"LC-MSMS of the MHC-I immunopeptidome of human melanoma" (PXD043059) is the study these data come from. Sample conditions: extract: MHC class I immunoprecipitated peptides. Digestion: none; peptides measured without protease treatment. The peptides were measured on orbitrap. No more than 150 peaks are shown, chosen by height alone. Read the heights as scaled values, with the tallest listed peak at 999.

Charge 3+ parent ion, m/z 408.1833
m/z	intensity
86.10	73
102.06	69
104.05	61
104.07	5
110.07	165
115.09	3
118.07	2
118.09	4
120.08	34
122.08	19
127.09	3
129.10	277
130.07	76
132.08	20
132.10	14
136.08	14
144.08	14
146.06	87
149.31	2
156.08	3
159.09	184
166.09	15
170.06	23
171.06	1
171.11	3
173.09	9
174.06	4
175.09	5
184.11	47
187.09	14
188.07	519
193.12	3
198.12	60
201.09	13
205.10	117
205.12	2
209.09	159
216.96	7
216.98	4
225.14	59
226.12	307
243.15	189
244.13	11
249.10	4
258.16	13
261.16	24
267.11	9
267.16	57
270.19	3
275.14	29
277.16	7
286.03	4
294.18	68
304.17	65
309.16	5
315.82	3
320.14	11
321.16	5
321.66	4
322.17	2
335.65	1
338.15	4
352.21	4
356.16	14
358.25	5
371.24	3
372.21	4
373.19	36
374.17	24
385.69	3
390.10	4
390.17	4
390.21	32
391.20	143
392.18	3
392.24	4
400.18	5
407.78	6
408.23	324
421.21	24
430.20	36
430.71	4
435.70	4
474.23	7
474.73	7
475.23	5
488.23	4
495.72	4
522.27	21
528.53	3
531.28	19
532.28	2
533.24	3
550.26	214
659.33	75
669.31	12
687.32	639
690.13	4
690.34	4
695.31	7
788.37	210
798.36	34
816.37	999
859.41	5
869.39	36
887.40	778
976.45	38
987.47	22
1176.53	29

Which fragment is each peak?
205.10 y1; 258.16 b2; 550.26 b4; 687.32 b5; 816.37 b6; 887.40 b7; 187.09 y1-H2O; 533.24 b4-NH3; 669.31 b5-H2O; 335.65 b5-NH3 2+; 798.36 b6-H2O; 869.39 b7-H2O; 435.70 b7-NH3 2+; 522.27 a4; 659.33 a5; 788.37 a6; 859.41 a7; 173.09 internal EA-CO; 201.09 internal EA; 249.10 internal EH-H2O; 267.11 internal EH; 320.14 internal HEA-H2O; 338.15 internal HEA; 102.06 imm. E; 104.05 imm. M; 110.07 imm. H; 136.08 imm. Y; 159.09 imm. W

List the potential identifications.
RTYEHEAMW (prob. 99%)